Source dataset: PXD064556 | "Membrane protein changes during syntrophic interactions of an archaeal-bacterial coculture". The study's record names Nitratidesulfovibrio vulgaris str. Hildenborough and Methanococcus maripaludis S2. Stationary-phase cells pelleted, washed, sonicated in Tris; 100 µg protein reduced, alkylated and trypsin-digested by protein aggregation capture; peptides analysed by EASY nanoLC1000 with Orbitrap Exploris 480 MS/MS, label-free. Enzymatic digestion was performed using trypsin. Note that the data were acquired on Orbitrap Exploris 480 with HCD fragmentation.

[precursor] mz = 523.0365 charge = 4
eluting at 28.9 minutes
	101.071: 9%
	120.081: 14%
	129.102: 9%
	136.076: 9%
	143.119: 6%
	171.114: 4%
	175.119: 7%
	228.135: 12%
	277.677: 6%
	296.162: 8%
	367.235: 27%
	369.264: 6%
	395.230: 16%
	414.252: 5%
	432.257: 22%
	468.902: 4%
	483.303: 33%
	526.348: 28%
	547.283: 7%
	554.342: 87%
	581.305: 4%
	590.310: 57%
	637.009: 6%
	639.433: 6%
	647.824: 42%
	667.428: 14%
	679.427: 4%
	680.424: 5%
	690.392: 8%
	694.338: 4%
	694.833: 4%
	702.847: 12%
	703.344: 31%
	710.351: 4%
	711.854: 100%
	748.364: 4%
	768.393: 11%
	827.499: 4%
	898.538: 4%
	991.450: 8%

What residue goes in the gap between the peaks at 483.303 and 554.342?
Between the peaks lies a gap of 71.039, matching alanine (A), for which the residue mass is 71.037.

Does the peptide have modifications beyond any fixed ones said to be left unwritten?
None to report.

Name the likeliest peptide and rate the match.
  RLVNALQDIRAEYDGTVR	almost certain, 99%

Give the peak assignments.
101.071: imm. Q
136.076: imm. Y
175.119: y1
277.677: b5^2
369.264: b3
414.252: y4-H2O
432.257: y4
483.303: b4
526.348: a5
547.283: y5
554.342: b5
581.305: y10-H2O^2
590.310: y10^2
639.433: a6
647.824: y11^2
667.428: b6
690.392: b12^2
702.847: y12-H2O^2
703.344: y12-NH3^2
710.351: y6
711.854: y12^2
768.393: y13^2

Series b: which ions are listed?
b3, b4, b5, b6 and b12.